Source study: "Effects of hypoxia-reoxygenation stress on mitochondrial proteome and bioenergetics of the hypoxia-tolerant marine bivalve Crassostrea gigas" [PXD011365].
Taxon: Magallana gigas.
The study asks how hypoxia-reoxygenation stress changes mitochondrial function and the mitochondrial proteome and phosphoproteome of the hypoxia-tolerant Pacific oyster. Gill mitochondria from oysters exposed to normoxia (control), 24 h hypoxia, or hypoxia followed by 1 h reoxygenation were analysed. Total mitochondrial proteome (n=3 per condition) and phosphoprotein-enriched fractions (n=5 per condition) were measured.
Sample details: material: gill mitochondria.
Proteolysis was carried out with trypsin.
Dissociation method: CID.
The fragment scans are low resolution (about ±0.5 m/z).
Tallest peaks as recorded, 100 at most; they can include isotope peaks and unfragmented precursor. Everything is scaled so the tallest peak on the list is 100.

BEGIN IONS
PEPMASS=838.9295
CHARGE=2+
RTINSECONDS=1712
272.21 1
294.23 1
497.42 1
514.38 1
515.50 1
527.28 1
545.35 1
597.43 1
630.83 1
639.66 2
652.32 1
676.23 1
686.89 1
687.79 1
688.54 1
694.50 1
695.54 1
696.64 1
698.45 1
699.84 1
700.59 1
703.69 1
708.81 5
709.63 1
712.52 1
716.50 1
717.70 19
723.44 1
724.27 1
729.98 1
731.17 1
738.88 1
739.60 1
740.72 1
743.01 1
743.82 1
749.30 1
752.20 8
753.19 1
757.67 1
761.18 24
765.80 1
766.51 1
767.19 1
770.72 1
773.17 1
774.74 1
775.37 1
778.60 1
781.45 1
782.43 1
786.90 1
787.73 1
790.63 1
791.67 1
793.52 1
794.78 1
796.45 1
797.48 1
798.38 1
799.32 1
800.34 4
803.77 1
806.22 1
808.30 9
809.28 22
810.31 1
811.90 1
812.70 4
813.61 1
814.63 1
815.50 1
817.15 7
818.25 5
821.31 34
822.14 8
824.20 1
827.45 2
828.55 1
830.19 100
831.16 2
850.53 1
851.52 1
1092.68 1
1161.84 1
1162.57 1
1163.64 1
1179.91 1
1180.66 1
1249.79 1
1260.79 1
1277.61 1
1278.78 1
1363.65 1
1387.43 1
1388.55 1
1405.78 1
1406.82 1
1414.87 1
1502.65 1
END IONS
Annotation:
ion	m/z
y11++	639.66
y12++ +R	717.70
b8	827.45
b14++	752.20
b8-H2O	809.28
parent-H2O++	830.19
b8-H2O isotope	810.31
b8 isotope	828.55
Best candidate: GADRNALETYASRPR
Chance of being right: 90%
Matched intensity: 53%
Bond coverage: 4 of 14
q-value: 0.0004
Neutral mass: 1675.844 Da
Order not shown by the fragments: G1-D3, N5-E8, T9-P14